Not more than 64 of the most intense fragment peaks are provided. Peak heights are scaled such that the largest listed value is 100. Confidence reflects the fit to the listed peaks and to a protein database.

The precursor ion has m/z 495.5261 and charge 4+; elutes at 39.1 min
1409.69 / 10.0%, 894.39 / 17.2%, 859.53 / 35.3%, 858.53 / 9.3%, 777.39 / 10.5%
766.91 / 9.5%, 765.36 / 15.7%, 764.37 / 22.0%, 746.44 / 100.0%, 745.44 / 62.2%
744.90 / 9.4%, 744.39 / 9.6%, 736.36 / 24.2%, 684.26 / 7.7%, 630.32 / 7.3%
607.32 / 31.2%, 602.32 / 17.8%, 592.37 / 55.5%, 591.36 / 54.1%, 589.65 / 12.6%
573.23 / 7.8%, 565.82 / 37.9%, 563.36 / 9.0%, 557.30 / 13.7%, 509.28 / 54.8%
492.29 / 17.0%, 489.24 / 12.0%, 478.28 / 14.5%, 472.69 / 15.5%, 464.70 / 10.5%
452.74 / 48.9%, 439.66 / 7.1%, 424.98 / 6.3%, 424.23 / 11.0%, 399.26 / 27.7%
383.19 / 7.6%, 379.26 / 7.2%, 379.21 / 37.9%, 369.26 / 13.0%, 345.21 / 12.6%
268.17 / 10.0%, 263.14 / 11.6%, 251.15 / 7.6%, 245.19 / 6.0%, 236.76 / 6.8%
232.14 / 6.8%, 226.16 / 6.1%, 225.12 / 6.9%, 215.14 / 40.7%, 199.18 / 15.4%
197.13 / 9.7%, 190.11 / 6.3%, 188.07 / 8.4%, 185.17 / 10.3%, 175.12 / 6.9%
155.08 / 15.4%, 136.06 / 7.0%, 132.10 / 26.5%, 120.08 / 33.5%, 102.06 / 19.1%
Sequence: RVIPHEDGILLEDIFGR
Posterior probability: 0.50
Lower-ranked matches: RVIPHEDGLLLEDIFGR, probability 0.50
Leucine and isoleucine cannot be told apart here.
Precursor neutral mass: 1978.075 Da
Marked peaks (first sequence):
175.12  y1
232.14  y2
379.21  y3
190.11  y3^2
492.29  y4
607.32  y5
736.36  y6
369.26  b3
452.74  b8^2
509.28  b9^2
565.82  b10^2
602.32  b16^3
102.06  imm E
120.08  imm F

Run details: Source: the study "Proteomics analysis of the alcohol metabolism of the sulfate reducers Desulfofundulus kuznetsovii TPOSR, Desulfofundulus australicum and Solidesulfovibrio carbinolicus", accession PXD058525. Sample details: organism: Desulfofundulus kuznetsovii; strain: TPOSR; material: cells; genotype: wild type; treatment: electron donor: lactate (control); dose: 20 mM; time: mid-exponential phase; setting: 55 °C. Digestion was done with trypsin. How were the spectra acquired? On Orbitrap Exploris 480, using HCD.